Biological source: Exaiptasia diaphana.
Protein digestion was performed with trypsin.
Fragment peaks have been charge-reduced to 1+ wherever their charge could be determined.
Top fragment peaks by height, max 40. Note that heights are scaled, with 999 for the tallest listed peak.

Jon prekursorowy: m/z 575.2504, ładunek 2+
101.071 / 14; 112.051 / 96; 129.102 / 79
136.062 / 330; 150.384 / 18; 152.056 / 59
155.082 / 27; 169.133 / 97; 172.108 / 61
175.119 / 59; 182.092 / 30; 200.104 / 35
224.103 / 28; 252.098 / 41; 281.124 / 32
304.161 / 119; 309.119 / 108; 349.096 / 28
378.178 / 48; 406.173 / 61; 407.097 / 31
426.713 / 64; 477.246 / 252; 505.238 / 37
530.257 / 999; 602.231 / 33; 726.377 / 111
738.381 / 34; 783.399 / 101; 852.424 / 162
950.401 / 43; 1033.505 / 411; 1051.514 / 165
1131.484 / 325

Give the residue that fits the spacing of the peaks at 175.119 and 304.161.
They sit 129.042 apart, and that matches glutamate (E) (residue mass 129.043).

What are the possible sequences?
QAS[+79.9663]GPVPEER (99%)

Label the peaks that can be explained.
y4 = 530.257; y8-H3PO4 = 852.424; y2 = 304.161; y6 = 726.377; y7 = 783.399; y8-H3PO4++ = 426.713; a2 = 172.108; y1 = 175.119; y8 = 950.401; b2 = 200.104; b6-H2O = 602.231; b4-NH3 = 407.097; b2-H2O = 182.092; int(GP) = 155.082; a1 = 101.071